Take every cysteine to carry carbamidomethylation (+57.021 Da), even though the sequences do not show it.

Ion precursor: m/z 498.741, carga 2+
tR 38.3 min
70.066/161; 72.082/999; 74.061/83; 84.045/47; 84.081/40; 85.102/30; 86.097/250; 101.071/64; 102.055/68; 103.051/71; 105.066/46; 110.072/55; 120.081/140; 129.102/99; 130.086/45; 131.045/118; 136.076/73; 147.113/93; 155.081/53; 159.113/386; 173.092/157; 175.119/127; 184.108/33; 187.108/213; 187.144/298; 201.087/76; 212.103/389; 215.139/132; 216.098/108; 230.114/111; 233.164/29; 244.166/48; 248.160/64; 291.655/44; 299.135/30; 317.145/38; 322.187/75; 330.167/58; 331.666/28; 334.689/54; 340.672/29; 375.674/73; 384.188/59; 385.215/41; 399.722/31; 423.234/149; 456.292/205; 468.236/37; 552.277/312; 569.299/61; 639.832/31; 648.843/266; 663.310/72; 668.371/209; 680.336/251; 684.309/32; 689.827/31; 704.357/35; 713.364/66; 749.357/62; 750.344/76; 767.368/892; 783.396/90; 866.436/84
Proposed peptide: [+43.0058]-SVSQETFR (confidence 99%)
Molecular formula: C41H65N13O16; Explained intensity: 63%; Protein match: E3 ubiquitin-protein ligase Hakai (CBLL1, Q75N03); Organism: Homo sapiens
Interpreted peaks:
m/z 175.12: y1
m/z 322.19: y2
m/z 423.23: y3
m/z 552.28: y4
m/z 680.34: y5
m/z 340.67: y5++
m/z 767.37: y6
m/z 384.19: y6++
m/z 866.44: y7
m/z 131.05: b1
m/z 230.11: b2
m/z 317.15: b3
m/z 663.31: y5-NH3
m/z 331.67: y5-H2O++
m/z 749.36: y6-H2O
m/z 750.34: y6-NH3
m/z 375.67: y6-NH3++
m/z 212.10: b2-H2O
m/z 299.14: b3-H2O
m/z 103.05: a1
m/z 159.11: VS-CO internal
m/z 187.11: VS internal
m/z 216.10: SQ internal
m/z 72.08: immonium V
m/z 74.06: immonium T
m/z 84.05: immonium E-H2O
m/z 101.07: immonium Q
m/z 102.06: immonium E
m/z 120.08: immonium F

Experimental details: The sample material stems from Homo sapiens. Sample details: strain: U2OS; extract: His10-SUMO-2 conjugate purification (denaturing). The enzyme used for digestion was trypsin. Spectra were acquired by HCD fragmentation.